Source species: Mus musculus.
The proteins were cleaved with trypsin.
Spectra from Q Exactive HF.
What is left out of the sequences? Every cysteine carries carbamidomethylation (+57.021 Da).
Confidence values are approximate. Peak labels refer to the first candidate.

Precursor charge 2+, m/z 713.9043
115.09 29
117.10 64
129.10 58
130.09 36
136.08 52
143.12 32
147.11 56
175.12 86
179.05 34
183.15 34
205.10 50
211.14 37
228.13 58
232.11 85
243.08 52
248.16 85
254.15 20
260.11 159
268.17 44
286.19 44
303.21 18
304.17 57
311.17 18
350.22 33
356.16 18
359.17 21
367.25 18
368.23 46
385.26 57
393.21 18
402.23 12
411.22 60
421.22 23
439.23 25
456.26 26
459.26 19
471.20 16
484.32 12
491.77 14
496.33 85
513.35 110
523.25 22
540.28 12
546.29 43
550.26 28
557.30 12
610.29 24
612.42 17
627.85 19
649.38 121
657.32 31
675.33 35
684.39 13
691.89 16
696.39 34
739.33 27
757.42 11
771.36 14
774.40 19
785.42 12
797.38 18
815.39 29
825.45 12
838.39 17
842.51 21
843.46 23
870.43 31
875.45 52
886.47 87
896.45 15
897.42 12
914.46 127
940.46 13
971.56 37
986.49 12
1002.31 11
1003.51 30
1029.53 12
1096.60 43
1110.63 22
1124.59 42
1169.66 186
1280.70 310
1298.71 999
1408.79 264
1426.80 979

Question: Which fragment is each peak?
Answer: 147.11 (y1 +K), 303.21 (y2 +R), 513.35 (y4 +PL), 612.42 (y5 +V), 842.51 (y7 +ET), 971.56 (y8 +E), 649.38 (y11(2+) +GIR), 456.26 (b4), 815.39 (b7 +EET), 914.46 (b8 +V), 1124.59 (b10 +PL), 1280.70 (b11 +R), 129.10 (y1-18), 130.09 (y1-17), 286.19 (y2-17), 496.33 (y4-17), 1110.63 (y9-17), 439.23 (b4-17), 797.38 (b7-18), 896.45 (b8-18), 886.47 (a8), 1096.60 (a10), 1426.80 (prec), 367.25 (int PLR)

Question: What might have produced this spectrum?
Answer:
1) EGIREETVPLRK [99%]

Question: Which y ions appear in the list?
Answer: y1, y2, y4, y5, y7, y8 and y11.

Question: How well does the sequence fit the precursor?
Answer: Using the theoretical m/z of 713.9043, one obtains an error of 0.0 ppm.